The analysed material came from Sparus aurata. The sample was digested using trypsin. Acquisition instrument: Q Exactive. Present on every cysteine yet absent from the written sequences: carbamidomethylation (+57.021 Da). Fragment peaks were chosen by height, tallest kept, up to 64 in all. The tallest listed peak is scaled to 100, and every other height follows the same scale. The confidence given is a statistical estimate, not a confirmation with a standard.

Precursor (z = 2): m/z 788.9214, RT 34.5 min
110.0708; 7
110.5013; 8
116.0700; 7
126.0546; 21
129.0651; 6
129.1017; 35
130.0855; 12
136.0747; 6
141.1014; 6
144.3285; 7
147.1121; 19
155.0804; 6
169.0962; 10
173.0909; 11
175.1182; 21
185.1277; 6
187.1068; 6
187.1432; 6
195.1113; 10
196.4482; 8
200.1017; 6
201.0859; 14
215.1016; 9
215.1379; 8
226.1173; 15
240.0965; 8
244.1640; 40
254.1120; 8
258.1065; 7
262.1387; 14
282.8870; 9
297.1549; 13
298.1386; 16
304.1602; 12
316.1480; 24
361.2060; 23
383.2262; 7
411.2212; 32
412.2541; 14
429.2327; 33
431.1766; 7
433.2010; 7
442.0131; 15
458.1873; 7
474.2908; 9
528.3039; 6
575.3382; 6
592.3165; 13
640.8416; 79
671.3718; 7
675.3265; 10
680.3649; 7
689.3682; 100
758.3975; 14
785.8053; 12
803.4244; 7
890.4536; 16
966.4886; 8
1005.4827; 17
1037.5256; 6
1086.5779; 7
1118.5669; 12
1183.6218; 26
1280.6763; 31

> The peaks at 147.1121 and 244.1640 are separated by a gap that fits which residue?
gap=97.0519; residue=proline (P); residue mass=97.0528

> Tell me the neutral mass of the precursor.
Evaluating 2 × (m/z − 1.00728) gives 1575.828 Da.

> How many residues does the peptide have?
Residue count: 18.

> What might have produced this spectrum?
AGAPPPSGSAISTAPAPK (confidence 99%)

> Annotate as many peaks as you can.
y15^2 689.3682 | y14^2 640.8416 | y2 244.1640 | y1-18 129.1017 | y14 1280.6763 | y13 1183.6218 | y1 147.1121 | int(GAP) 226.1173 | y4 412.2541 | y13^2 592.3165 | b4 297.1549 | y1-17 130.0855 | y12 1086.5779 | y7 671.3718 | y15-18^2 680.3649 | b2 129.0651 | b3 200.1017

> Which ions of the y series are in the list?
y1, y2, y4, y7, y12, y13, y14 and y15.

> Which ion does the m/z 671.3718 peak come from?
Ion: y7. m/z: 671.3718. Corresponds to the last 7 residues (STAPAPK), charge 1+.

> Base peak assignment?
The ion y15^2 gives the peak at m/z 689.3682; it corresponds to the last 15 residues (PPPSGSAISTAPAPK), charge 2+.